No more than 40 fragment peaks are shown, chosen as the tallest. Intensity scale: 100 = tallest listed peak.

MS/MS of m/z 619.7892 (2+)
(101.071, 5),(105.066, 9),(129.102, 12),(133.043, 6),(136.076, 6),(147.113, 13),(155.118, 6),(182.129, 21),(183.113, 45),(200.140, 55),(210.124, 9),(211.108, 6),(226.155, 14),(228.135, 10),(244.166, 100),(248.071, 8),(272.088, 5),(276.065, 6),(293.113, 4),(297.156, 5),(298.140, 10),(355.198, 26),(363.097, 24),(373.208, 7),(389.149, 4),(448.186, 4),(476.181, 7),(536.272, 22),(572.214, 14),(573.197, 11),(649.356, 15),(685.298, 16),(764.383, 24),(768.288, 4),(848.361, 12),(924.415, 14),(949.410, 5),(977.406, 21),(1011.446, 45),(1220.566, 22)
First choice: QVSC(+57.02)DIYEPK
How sure: 99%
Modifications: carbamidomethylation on C4 | Formula: C53H83N13O19S | Calculated monoisotopic mass: 1237.5649 Da | Matched intensity: 81% | Bond coverage: 8 of 9 | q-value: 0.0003 | Observed mass: 1237.564 Da | Stretches of unproven order: Q1-V2
Ion assignments: 101.071 [a1] | 129.102 [y1-H2O] | 133.043 [imm(C(cam))] | 136.076 [imm(Y)] | 147.113 [y1] | 200.140 [a2] | 210.124 [b2-H2O] | 211.108 [b2-NH3] | 226.155 [y2-H2O] | 228.135 [b2] | 244.166 [y2] | 248.071 [int SC(+57.02)] | 276.065 [int C(+57.02)D] | 293.113 [int YE] | 297.156 [b3-H2O] | 298.140 [b3-NH3] | 355.198 [y3-H2O] | 363.097 [int SC(+57.02)D] | 373.208 [y3] | 389.149 [int C(+57.02)DI] | 476.181 [int SC(+57.02)DI] | 536.272 [y4] | 572.214 [b5-H2O] | 573.197 [b5-NH3] | 649.356 [y5] | 685.298 [b6-H2O] | 764.383 [y6] | 848.361 [b7-H2O] | 924.415 [y7] | 977.406 [b8-H2O] | 1011.446 [y8]

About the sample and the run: Sample: Xenopus laevis. The protease used was trypsin. Instrument for these spectra: Q Exactive HF-X. Note that fragments of known charge are reported as if singly charged.